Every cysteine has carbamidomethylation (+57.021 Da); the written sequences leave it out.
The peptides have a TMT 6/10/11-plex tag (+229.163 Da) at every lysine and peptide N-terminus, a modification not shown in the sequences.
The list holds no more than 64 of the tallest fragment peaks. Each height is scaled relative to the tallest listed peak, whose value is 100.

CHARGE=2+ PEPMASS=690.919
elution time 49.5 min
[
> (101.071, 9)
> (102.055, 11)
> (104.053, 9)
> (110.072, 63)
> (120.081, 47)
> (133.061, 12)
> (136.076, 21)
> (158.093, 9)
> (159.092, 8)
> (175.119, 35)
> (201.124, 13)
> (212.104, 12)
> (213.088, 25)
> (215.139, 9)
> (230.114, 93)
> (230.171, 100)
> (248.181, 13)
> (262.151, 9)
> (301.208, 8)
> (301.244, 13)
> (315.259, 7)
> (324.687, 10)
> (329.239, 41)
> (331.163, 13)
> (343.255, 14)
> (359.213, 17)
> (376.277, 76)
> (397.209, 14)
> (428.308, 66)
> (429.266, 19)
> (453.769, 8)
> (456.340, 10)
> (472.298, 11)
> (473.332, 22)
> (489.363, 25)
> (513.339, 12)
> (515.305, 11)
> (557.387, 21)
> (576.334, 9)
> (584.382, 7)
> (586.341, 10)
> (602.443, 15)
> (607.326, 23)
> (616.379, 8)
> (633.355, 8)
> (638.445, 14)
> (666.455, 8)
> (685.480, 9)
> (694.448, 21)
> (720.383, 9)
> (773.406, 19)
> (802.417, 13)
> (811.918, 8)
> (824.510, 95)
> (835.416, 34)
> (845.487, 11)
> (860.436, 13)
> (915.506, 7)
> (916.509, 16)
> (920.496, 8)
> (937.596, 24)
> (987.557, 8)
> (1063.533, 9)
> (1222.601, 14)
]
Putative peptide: VVPLADIITPN
Posterior probability: 0.99
Modifications: only the fixed ones | Formula: C61[13C]4H110N13[15N]O18 | Monoisotopic mass: 1379.8227 Da | Share of listed intensity explained: 39% | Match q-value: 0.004 | Species: Homo sapiens | Neutral mass: 1379.823 Da | Cleavage: one end was not made by the enzyme
Fragment assignments: 133.061 is y1, 230.114 is y2, 331.163 is y3, 329.239 is b1, 428.308 is b2, 638.445 is b4, 824.510 is b6, 937.596 is b7, 212.104 is y2-H2O, 213.088 is y2-NH3, 301.244 is a1, 397.209 is internal PLAD, 230.171 is whole tag

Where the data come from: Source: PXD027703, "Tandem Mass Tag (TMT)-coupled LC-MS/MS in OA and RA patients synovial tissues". Species sampled: Homo sapiens. Recorded for this sample: run type: fraction series; material: synovial tissue; mixed groups: rheumatoid arthritis pools and osteoarthritis pools; extract: high pH reversed-phase peptide fraction. Proteins were digested with trypsin. Recorded with HCD fragmentation (instrument: Q Exactive).